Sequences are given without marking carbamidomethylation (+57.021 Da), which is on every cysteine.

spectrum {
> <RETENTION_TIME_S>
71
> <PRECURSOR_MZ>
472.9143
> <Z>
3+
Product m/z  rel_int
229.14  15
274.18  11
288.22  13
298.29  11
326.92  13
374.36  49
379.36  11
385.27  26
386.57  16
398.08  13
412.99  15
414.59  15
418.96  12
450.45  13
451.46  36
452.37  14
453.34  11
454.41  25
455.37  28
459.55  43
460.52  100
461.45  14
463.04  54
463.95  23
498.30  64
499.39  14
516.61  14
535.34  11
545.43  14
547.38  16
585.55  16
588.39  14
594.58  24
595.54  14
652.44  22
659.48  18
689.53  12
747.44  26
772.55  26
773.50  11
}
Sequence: LDGVIPGW(+31.99)TEGLK (confidence 85%)
Modified residues: dioxidation on W8
Elemental formula: C64H101N15O21
Precursor mass error: -6.0 ppm
Explained intensity: 42%
Bonds covered: 6 of 12
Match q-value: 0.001
Precursor neutral mass: 1415.721 Da
Matched peaks: 460.52 (y8^2+), 498.30 (b5), 374.36 (y6-H2O^2+), 451.46 (y8-H2O^2+), 385.27 (b4), 652.44 (b7 or y12^2+), 547.38 (y5), 229.14 (b2), 499.39 (b5 iso1), 326.92 (b7^2+), 298.29 (b6^2+), 274.18 (y5^2+)

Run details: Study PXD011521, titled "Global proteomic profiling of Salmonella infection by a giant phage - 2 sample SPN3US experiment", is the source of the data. Digested with trypsin. Which instrument? LTQ Orbitrap Velos. Fragment tolerance: 0.5 m/z.